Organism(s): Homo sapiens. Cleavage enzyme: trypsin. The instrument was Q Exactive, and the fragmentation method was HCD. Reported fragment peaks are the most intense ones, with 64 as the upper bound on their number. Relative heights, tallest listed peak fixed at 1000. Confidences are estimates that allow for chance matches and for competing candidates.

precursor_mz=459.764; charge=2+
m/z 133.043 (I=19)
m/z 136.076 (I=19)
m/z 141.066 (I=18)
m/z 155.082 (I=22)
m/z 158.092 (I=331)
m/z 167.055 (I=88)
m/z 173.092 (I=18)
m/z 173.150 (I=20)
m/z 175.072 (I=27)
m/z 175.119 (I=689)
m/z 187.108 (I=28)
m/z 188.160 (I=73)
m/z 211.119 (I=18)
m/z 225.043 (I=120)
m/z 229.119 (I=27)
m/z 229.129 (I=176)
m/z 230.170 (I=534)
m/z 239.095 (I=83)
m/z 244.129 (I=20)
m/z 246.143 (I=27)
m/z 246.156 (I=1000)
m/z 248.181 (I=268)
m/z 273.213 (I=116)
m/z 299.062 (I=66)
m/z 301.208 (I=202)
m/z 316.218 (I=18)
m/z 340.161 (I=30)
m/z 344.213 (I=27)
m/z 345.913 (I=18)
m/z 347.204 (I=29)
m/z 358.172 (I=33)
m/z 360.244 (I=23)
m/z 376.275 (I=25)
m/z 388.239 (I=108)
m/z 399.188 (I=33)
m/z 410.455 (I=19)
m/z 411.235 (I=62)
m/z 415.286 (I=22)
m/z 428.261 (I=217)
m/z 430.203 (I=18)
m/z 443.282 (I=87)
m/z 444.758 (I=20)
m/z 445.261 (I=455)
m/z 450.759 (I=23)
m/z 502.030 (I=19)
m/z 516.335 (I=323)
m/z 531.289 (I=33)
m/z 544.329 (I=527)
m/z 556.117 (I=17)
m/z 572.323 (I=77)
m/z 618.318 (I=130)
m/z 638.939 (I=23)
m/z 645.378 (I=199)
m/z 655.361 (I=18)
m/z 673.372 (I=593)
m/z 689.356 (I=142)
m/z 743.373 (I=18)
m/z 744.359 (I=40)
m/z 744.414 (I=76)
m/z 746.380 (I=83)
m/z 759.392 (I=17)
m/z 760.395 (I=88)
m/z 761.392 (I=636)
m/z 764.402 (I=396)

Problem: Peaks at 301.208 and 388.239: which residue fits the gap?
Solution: Subtraction gives 87.031, which matches the residue mass of serine (S) (87.032).

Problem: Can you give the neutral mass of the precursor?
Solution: 917.513 Da, calculated as (m/z − 1.00728) × 2.

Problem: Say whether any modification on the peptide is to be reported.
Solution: Yes. Reportable: a TMT 6/10/11-plex tag on the N-terminus.

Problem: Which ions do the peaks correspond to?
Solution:
y1 +R 175.119
y2 +A 246.156
y5 +GVE 531.289
y6 +S 618.318
b1 +[TMT6plex]-A 301.208
b2 +S 388.239
b3 +G 445.261
b4 +V 544.329
b5 +E 673.372
b6 +A 744.414
y1-NH3 158.092
y2-NH3 229.129
y3-NH3 358.172
b5-H2O 655.361
a1 273.213
a2 360.244
a4 516.335
a5 645.378
precursor-H2O²⁺ 450.759
internal VE 229.119
internal SGV 244.129
cleaved tag 230.170

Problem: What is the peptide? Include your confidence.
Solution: [TMT6plex]-ASGVEAR
Confidence: 98%

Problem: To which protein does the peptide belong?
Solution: Endoplasmic reticulum resident protein 29 (ERP29, P30040), residues 171 to 177.

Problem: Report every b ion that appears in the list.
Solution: b1, b2, b3, b4, b5 and b6.

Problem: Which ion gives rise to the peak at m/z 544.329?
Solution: The ion observed at m/z 544.329 is b4. It represents the first 4 residues (ASGV), charge 1+.